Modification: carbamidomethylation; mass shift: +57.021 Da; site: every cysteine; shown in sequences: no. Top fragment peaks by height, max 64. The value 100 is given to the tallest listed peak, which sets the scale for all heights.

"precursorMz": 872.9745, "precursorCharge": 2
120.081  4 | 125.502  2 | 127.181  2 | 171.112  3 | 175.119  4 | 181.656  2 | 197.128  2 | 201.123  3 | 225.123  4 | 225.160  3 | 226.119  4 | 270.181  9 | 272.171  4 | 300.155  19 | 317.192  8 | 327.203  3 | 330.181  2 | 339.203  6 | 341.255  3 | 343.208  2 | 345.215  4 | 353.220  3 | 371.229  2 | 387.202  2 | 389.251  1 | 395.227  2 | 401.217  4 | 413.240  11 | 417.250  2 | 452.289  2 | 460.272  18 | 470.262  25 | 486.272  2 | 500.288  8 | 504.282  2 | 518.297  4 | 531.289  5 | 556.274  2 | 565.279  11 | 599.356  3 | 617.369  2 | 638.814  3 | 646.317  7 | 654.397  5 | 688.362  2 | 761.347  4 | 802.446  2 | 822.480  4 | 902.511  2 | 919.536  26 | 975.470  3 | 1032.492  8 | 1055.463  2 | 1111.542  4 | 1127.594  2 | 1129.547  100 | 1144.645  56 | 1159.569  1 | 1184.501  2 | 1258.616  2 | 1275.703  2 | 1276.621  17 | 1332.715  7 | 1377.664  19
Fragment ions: 175.119 = y1 +R; 272.171 = y2 +P; 343.208 = y3 +A; 654.397 = y6 +PTL; 822.480 = y8 +PA; 919.536 = y9 +P; 460.272 = y9++; 1144.645 = y11 +PQ; 1275.703 = y12 +M; 1332.715 = y13 +G; 300.155 = b3 +(+42.01)-TVG; 413.240 = b4 +L; 470.262 = b5 +G; 902.511 = y9-NH3; 225.123 = b2-H2O; 395.227 = b4-H2O; 327.203 = internal VGLG
Interpretation: (+42.01)-TVGLGMPQPPAPTLAPR (99%)
Error: +0.2 ppm; Bond coverage: 10 of 16; Protein match: 4-hydroxy-3-methylbut-2-en-1-yl diphosphate synthase (flavodoxin) (ispG, P9WKG3)
Likely interfering peptide: IGVVTFPGTLDDVDAAR [z=2] - 171.112 = b2; 270.181 = b3; 317.192 = y3; 531.289 = y5; 617.369 = b6; 646.317 = y6; 761.347 = y7; 975.470 = y9; 1032.492 = y10; 1129.547 = y11; 1276.621 = y12; 1377.664 = y13

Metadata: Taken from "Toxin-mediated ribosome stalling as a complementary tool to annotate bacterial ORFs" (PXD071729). Sample species: Mycobacterium tuberculosis H37Rv. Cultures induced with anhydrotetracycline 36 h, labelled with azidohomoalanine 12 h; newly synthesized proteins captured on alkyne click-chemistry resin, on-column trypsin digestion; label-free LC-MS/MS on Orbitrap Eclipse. Digestion was done with trypsin. Measured on Orbitrap Eclipse.